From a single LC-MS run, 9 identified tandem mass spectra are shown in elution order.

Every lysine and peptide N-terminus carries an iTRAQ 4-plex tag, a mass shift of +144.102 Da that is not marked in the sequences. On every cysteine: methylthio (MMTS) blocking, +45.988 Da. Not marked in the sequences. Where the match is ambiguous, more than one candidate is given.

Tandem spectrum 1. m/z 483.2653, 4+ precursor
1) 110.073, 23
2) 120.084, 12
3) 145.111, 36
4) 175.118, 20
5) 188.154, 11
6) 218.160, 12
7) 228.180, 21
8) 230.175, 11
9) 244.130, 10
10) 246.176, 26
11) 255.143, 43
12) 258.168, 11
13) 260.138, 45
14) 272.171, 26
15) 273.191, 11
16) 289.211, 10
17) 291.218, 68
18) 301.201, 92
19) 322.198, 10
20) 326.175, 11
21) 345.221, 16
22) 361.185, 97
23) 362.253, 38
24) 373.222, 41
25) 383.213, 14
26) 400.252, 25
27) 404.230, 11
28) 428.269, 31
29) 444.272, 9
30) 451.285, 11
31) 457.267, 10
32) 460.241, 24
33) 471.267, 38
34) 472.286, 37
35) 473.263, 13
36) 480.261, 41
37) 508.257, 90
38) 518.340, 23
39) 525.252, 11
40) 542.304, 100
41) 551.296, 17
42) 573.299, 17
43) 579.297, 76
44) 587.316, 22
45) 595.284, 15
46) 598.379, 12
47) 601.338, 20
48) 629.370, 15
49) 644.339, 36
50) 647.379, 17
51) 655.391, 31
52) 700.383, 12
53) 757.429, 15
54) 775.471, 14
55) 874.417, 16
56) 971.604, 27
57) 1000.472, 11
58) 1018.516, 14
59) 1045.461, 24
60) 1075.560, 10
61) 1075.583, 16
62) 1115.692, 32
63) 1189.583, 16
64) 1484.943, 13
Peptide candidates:
  MVSRVEGDGNISIHK, 90%
Peak labels: H immonium 110.07, cleaved tag 145.11, y1 291.22, y2 428.27, b10 2+ 595.28, b4-NH3 601.34, b5-NH3 700.38, b8 1018.52, b10 1189.58

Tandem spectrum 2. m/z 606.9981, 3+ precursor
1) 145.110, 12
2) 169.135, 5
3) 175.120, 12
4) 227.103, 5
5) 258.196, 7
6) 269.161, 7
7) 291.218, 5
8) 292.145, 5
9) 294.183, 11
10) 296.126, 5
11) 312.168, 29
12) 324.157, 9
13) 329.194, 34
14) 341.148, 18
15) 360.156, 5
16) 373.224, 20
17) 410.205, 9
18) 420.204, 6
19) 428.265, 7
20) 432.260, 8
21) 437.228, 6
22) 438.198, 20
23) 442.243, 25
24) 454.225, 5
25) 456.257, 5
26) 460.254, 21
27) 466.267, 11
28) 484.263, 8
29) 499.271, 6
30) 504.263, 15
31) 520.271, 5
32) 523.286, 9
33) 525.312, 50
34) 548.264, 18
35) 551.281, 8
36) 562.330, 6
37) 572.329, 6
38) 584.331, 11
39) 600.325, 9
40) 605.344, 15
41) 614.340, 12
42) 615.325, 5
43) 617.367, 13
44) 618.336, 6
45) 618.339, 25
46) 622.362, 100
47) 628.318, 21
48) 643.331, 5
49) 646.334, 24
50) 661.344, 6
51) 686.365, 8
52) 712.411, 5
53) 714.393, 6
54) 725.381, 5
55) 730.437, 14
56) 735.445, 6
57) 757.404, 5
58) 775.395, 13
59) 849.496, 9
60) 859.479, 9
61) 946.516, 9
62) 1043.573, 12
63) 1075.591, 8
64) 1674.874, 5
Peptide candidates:
  LDSWPPENLPPVPGR as its M+1 isotope, 90%
Peak labels: cleaved tag 145.11, y1 175.12, int. PE 227.10, b1 258.20, int. PPV 294.18, y3-NH3 312.17, int. PPE 324.16, y3 329.19, int. PEN 341.15, b2 373.22, y4 428.27, a3 432.26, int. PPEN 438.20, b3-H2O 442.24, b3 460.25, y5 525.31, int. PPENL 551.28, y6-NH3 605.34, a4 618.34, y6 622.36, b4-H2O 628.32, b4 646.33, b5-H2O 725.38, y7 735.45, y8 849.50, y10 1075.59

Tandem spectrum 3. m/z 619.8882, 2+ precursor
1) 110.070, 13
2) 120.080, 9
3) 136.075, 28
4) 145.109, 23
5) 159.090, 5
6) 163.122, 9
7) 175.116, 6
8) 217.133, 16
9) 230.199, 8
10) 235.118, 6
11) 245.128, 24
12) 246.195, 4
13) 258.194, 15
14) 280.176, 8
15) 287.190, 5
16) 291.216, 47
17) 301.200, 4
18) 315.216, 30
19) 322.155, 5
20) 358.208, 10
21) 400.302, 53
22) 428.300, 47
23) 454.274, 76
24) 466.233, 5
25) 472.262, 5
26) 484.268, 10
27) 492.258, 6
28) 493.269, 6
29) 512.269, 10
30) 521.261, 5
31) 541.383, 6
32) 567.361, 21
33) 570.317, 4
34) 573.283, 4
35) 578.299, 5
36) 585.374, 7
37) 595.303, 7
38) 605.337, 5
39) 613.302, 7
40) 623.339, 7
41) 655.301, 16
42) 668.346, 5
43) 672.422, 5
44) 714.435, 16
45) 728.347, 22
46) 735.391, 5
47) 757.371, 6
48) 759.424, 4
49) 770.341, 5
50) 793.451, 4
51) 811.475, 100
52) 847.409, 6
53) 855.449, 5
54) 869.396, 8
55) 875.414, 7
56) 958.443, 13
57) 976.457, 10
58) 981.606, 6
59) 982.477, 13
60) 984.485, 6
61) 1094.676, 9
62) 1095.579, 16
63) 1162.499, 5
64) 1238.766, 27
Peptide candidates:
  LGIPFIYK, 99%
Peak labels: F immonium 120.08, Y immonium 136.08, cleaved tag 145.11, int. PF-CO 217.13, a1 230.20, int. PF 245.13, b1 258.19, y1 291.22, b2 315.22, a3 400.30, b3 428.30, y2 454.27, y3 567.36, b5 672.42, y4 714.44, y5 811.48, y7 981.61
Likely also present: LLVDWYMR, 2+, precursor 620.34. Ions: b4 585.37, y4 655.30, y6 869.40, y7 982.48

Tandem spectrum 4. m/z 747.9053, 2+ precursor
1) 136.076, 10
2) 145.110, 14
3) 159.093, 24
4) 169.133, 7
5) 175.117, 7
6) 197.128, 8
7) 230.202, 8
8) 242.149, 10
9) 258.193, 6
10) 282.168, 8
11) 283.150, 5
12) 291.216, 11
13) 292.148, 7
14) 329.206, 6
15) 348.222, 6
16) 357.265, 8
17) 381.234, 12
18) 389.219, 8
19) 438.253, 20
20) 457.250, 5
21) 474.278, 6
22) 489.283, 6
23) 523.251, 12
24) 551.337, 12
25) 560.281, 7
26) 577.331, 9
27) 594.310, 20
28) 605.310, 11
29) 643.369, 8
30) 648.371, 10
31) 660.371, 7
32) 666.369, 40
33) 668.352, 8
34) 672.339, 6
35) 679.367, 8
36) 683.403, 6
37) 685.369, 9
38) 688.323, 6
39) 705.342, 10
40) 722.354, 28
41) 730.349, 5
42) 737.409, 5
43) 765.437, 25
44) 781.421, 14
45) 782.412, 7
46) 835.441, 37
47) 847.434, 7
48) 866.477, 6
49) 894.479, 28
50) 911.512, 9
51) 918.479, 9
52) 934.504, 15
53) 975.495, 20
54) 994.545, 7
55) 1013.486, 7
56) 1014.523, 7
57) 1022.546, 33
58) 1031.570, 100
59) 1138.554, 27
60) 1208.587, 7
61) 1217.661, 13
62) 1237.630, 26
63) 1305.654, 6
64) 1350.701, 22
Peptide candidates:
  IVYGALEMVAER, 99%
Peak labels: Y immonium 136.08, cleaved tag 145.11, y1 175.12, a1 230.20, b1 258.19, b2 357.27, y5 605.31, b5 648.37, y7 847.43, y8 918.48, y9 975.50, y10 1138.55, y11 1237.63

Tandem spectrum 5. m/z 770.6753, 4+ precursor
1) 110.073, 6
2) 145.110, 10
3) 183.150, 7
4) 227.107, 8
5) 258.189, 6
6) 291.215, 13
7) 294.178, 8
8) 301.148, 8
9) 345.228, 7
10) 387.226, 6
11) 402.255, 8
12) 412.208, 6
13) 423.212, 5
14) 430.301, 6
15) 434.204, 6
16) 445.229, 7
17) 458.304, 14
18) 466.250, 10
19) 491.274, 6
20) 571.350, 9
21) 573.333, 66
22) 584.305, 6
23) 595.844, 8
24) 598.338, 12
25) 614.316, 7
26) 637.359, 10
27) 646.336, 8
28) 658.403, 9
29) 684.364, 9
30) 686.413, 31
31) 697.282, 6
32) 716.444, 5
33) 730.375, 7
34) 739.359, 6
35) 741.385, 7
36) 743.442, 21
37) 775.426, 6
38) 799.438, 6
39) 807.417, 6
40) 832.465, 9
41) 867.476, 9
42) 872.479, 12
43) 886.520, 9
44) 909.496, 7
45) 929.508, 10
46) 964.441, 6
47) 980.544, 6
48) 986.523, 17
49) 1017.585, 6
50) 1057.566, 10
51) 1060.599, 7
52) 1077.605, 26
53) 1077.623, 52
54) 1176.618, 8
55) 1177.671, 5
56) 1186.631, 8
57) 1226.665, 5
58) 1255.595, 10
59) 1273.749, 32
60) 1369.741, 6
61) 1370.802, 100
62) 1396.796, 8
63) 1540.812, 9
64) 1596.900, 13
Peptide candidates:
  LSLDIGEGGAESPLPEPPVPLKEYQR, 99%
Peak labels: cleaved tag 145.11, b1 258.19, b2 345.23, b3 458.30, b4 573.33, b5 686.41, b6 743.44, y5 867.48, b7 872.48, b8 929.51, b9 986.52, b10 1057.57, y7-NH3 1060.60, y7 1077.62, b11 1186.63, y9 1273.75, y10 1370.80, y12 1596.90

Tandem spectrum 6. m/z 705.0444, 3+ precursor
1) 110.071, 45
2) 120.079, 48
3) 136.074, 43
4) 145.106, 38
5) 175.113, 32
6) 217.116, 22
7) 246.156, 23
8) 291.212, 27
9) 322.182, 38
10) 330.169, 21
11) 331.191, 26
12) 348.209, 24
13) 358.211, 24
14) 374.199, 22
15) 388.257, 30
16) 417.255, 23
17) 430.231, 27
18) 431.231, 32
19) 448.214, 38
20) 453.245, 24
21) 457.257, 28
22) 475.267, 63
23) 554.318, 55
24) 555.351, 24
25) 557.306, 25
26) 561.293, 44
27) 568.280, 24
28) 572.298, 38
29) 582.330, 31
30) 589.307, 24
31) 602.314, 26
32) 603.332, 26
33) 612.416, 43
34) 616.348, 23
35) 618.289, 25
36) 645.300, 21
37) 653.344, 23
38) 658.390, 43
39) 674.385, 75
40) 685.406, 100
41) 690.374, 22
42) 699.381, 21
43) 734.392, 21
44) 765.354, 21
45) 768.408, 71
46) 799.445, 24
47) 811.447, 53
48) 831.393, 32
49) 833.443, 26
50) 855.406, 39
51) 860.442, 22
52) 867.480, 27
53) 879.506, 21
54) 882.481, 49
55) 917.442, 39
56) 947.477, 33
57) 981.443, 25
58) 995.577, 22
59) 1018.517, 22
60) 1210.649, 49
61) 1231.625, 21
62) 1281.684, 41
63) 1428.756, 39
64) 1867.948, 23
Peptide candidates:
  TAGTPIFAGSAIAHLLGSER, 99%
Peak labels: H immonium 110.07, F immonium 120.08, b1 246.16, int. PIF 358.21, y4 448.21, b4-H2O 457.26, b4 475.27, y5 561.29, y6 674.39, b6 685.41, parent-NH3 3+ 699.38, y7 811.45, y8 882.48, y9 995.58, y12 1210.65, y13 1281.68, y14 1428.76

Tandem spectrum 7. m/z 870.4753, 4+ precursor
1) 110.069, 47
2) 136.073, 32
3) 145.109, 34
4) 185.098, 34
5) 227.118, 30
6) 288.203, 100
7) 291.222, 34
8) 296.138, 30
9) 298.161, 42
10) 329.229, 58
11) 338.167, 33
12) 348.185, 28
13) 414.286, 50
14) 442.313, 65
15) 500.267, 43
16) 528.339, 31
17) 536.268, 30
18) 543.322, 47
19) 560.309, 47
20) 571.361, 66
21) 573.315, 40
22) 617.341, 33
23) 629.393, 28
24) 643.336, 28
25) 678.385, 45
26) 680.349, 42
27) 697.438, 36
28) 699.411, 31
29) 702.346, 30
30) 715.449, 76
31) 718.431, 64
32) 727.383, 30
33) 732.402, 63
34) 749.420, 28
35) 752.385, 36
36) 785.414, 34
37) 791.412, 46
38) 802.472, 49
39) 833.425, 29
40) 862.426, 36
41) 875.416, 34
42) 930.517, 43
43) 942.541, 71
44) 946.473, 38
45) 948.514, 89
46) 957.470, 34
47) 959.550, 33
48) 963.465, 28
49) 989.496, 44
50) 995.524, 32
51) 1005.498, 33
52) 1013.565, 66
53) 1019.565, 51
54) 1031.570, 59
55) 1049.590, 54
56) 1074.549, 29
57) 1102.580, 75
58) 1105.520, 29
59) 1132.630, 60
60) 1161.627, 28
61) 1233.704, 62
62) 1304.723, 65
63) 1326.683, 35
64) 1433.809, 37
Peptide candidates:
  ALLEFTETAHSAPSMTTLEATIASEKGDLR, 90%
Peak labels: H immonium 110.07, cleaved tag 145.11, y2 288.20, b2 329.23, b3 442.31, b4 571.36, y10 2+ 617.34, b5 718.43, b14-H2O 2+ 791.41, b7-H2O 930.52, b7 948.51, y8 1019.57, b8-H2O 1031.57, b9-H2O 1102.58, y9 1132.63, y10 1233.70, y11 1304.72, b11-H2O 1326.68

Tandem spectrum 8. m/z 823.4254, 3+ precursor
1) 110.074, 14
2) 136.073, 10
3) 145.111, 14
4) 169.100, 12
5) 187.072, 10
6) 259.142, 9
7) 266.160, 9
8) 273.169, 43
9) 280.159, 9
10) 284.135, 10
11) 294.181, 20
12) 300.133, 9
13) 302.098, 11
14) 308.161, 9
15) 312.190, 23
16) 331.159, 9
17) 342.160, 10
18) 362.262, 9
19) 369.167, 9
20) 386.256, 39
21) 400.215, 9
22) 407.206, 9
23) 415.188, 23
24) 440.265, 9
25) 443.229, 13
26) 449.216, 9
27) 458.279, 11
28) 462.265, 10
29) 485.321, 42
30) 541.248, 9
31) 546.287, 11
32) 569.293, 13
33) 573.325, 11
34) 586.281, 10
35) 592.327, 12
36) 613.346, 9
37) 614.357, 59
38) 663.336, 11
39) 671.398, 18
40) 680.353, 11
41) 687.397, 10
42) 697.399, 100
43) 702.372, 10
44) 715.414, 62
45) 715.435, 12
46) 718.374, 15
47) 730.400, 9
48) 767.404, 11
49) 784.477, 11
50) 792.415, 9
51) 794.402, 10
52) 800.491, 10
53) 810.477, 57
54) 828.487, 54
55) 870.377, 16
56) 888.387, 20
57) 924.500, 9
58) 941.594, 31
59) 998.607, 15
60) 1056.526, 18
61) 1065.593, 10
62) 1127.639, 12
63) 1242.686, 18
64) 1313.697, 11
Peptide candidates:
  QIVETLLGEDAVPAPLTQEEDG, 99%
Peak labels: cleaved tag 145.11, int. GE 187.07, b1 273.17, int. PLT-H2O 294.18, y3-H2O 302.10, int. PLT 312.19, b2 386.26, b3 485.32, int. PLTQE 569.29, b4 614.36, b5-H2O 697.40, b5 715.41, b6-H2O 810.48, b6 828.49, y8-H2O 870.38, y8 888.39, b7 941.59, b8 998.61, b9 1127.64, b10 1242.69, b11 1313.70

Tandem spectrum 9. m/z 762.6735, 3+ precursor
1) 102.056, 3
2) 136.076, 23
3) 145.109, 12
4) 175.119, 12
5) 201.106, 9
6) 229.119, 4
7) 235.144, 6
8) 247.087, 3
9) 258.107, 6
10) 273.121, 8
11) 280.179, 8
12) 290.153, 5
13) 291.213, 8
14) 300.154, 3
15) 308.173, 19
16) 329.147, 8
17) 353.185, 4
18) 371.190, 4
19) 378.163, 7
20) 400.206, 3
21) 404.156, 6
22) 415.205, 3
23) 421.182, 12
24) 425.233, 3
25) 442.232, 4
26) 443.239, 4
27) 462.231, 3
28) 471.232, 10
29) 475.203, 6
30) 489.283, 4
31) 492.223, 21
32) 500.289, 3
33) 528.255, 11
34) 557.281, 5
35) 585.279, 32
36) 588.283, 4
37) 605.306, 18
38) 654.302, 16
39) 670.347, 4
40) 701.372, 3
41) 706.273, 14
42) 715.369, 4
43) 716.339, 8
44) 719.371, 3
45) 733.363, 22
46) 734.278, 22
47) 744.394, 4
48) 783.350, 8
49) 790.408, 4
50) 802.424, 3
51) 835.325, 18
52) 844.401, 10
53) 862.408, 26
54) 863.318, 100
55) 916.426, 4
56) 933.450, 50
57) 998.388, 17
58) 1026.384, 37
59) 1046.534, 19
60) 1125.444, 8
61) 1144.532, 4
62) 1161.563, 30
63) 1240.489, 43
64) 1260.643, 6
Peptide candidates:
  YYGGCEYVDIAEQLAMDR, 99%
Peak labels: E immonium 102.06, Y immonium 136.08, cleaved tag 145.11, y1 175.12, int. DI 229.12, int. EQ 258.11, y2-NH3 273.12, a1 280.18, int. DIA 300.15, b1 308.17, int. AEQ 329.15, int. EQL-H2O 353.19, int. EQL 371.19, int. YVD 378.16, y3-NH3 404.16, y3 421.18, int. IAEQ 442.23, a2 443.24, b2 471.23, y4-NH3 475.20, y4 492.22, b3 528.26, a4 557.28, b4 585.28, y5-NH3 588.28, y5 605.31, y6-H2O 715.37, y6-NH3 716.34, y6 733.36, b5 734.28, a6 835.33, y7-H2O 844.40, y7 862.41, b6 863.32, y8-NH3 916.43, y8 933.45, a7 998.39, b7 1026.38, y9 1046.53, b8 1125.44, y10-NH3 1144.53, y10 1161.56, b9 1240.49, y11 1260.64

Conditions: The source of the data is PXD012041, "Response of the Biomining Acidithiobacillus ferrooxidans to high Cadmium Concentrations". Source species: Acidithiobacillus ferrooxidans ATCC 53993. The sample: strain: ATCC 53993; material: cells; itraq mix: control (114), adapted to 100 mM CdSO4 (115), 60 min shock in 75 mM CdSO4 (116). The proteins were cleaved with trypsin. MS/MS acquired on TripleTOF 5600.